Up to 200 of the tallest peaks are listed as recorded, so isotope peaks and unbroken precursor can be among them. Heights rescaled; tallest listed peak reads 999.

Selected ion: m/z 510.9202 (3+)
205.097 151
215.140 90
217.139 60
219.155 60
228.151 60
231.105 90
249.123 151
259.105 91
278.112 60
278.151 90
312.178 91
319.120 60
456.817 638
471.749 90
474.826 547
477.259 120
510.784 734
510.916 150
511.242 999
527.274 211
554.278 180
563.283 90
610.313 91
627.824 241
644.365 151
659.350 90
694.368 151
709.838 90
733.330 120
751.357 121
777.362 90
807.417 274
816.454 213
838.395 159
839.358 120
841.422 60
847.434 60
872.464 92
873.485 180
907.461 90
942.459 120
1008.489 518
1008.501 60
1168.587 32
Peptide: EFFVGISSHTNHR - firm, 99%
Modifications: none
Elemental formula: C68H99N21O20
Theoretical neutral mass: 1529.7375 Da
Matched intensity: 18%
Backbone bonds with an ion: 7 of 12
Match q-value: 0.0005
Taxon: Oncorhynchus mykiss
Neutral mass: 1529.739 Da
Peak identities: y3-17^2 at 205.097; a2 at 249.123; b2-18 at 259.105; y2 at 312.178; y4 at 527.274; y10^2 at 554.278; y11^2 at 627.824; y6 at 751.357; y7 at 838.395; y9 at 1008.501

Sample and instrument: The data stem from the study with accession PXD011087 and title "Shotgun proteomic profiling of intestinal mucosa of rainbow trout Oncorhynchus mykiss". The origin of the sample is Oncorhynchus mykiss. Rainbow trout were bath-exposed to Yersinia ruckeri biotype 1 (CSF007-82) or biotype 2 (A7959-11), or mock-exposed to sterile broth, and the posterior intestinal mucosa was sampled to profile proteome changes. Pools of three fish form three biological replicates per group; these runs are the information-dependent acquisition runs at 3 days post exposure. Digestion enzyme: trypsin. Source instrument: TripleTOF 5600.